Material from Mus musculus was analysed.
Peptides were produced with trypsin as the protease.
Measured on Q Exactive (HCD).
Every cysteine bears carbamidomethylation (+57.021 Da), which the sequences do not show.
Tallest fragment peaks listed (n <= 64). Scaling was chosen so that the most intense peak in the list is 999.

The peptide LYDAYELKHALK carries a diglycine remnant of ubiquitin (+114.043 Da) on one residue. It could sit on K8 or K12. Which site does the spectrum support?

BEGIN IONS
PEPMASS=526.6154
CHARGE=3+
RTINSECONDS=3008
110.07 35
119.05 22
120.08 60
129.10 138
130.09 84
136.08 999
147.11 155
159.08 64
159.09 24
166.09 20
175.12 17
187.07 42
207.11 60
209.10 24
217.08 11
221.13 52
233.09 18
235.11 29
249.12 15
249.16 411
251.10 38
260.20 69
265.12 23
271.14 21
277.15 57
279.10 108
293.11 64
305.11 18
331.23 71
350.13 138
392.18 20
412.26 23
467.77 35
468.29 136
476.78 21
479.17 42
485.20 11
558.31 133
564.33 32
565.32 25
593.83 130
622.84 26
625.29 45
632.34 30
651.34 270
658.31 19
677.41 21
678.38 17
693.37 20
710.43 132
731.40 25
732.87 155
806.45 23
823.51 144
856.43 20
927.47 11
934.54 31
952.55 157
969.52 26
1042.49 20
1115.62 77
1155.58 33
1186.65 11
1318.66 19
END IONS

The assignment to K8 agrees with y1 at 147.11, y3 at 331.23 and y4 at 468.29, while the assignment to K12 does not. The position is K8, as in LYDAYELK(+114.04)HALK.

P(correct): 99%
Peak identities:
110.07,imm(H)
129.10,y1-H2O
130.09,y1-NH3
136.08,imm(Y)
147.11,y1
159.08,int DA-CO
187.07,int DA
207.11,int AY-CO
209.10,int HA
235.11,int AY
249.16,a2
251.10,int YD-CO
260.20,y2
265.12,int YE-CO
277.15,b2
279.10,int YD
293.11,int YE
331.23,y3
350.13,int YDA
392.18,b3
412.26,y6^2
467.77,y7-H2O^2
468.29,y4
476.78,y7^2
479.17,int DAYE
558.31,y8^2
593.83,y9^2
651.34,y10^2
710.43,y5
732.87,y11^2
823.51,y6
934.54,y7-H2O
952.55,y7
1115.62,y8
1186.65,y9